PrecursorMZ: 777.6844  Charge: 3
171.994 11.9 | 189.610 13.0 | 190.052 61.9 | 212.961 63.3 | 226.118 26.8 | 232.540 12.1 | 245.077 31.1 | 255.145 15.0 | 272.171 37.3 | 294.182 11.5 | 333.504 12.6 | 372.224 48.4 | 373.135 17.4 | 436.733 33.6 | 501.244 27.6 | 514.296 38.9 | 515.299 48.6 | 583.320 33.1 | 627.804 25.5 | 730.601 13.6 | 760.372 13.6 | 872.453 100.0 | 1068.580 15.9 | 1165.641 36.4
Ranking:
  (+42.01)-M(+15.99)DEQSQGM(+15.99)QGPPVPQFQPQK (fairly confident)
Modified residues: acetylation on the N-terminus, oxidation on M1 and oxidation on M8
Backbone bonds with an ion: 5 of 19
Protein match: NEK6-subfamily protein kinase (NEK7, A0AAA9S727)
Observed mass: 2330.031 Da
Peak labels:
171.994 11.9 "?" | 189.610 13.0 "?" | 190.052 61.9 "b1" | 212.961 63.3 "?" | 226.118 26.8 "int PQ" | 232.540 12.1 "?" | 245.077 31.1 "int DE" | 255.145 15.0 "?" | 272.171 37.3 "?" | 294.182 11.5 "int PPV" | 333.504 12.6 "?" | 372.224 48.4 "y3" | 373.135 17.4 "int DEQ" | 436.733 33.6 "y7++" | 501.244 27.6 "int PQFQ" | 514.296 38.9 "?" | 515.299 48.6 "?" | 583.320 33.1 "y10++" | 627.804 25.5 "?" | 730.601 13.6 "?" | 760.372 13.6 "?" | 872.453 100.0 "y7" | 1068.580 15.9 "y9" | 1165.641 36.4 "y10"

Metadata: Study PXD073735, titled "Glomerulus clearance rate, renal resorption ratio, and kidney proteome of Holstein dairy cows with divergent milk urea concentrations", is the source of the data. Organism of origin: Bos taurus. Recorded for this sample: strain: German Holstein; material: kidney cortex and medulla; medium: total mixed ration, 15% crude protein. The enzyme used for digestion was trypsin. Mass spectrometer used: Q Exactive HF.